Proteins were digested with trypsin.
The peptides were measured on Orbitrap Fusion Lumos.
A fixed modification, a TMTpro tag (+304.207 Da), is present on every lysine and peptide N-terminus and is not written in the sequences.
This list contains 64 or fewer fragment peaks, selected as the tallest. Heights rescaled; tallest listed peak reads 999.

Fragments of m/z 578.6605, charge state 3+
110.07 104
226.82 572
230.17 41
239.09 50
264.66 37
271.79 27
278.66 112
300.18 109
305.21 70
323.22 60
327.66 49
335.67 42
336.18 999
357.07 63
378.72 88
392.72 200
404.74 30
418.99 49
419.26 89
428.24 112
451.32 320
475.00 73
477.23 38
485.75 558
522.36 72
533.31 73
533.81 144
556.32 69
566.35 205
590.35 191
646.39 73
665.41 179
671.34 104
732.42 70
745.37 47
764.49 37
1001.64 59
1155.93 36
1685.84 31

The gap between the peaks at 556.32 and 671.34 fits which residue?
gap=115.02; residue=aspartate (D); residue mass=115.03

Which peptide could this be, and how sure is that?
* NHDIADVVDK (confidence 0.99)

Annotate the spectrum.
110.07: imm(H), 278.66: b_2^2+, 305.21: cleaved tag, 327.66: b_3-NH3^2+, 336.18: b_3^2+, 392.72: b_4^2+, 419.26: b_1, 428.24: b_5^2+, 451.32: y_1, 477.23: b_6-NH3^2+, 485.75: b_6^2+, 556.32: b_2, 566.35: y_2, 665.41: y_3, 671.34: b_3, 764.49: y_4

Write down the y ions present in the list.
y1, y2, y3 and y4.

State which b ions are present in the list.
b1, b2, b3, b4, b5 and b6.